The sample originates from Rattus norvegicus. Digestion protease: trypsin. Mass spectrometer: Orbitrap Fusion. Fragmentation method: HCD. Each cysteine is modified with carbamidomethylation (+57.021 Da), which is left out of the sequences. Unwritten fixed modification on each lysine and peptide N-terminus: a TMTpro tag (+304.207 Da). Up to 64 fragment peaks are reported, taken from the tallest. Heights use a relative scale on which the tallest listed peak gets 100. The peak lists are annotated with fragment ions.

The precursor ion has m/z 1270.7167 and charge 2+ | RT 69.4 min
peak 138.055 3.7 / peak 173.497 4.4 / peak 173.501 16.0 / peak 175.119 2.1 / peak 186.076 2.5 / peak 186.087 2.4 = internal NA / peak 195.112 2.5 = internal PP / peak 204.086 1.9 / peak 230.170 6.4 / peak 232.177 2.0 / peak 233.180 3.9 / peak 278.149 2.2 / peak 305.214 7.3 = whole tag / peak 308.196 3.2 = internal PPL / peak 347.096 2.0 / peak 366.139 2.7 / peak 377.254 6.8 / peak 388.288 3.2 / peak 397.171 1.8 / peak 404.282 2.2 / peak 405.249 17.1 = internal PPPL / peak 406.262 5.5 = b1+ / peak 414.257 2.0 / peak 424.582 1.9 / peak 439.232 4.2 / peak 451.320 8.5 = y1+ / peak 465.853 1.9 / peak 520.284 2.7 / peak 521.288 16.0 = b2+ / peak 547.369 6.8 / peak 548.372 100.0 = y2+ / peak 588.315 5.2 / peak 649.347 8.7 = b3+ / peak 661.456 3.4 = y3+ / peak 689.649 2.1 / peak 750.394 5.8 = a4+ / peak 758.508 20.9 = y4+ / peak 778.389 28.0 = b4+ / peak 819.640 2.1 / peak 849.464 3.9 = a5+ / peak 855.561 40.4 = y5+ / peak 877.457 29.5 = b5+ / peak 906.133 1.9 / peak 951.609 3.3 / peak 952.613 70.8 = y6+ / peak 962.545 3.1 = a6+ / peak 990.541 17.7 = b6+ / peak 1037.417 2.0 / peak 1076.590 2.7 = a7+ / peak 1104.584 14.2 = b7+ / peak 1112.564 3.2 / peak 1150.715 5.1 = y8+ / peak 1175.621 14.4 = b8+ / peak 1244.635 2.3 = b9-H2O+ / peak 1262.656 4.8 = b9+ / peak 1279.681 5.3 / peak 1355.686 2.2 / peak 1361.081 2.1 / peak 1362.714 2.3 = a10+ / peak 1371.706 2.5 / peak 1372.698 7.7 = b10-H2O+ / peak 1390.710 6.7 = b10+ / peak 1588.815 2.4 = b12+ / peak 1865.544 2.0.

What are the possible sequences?
  TDQEVLNASQPTPPPLPK - confident, 99%

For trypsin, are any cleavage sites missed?
Zero.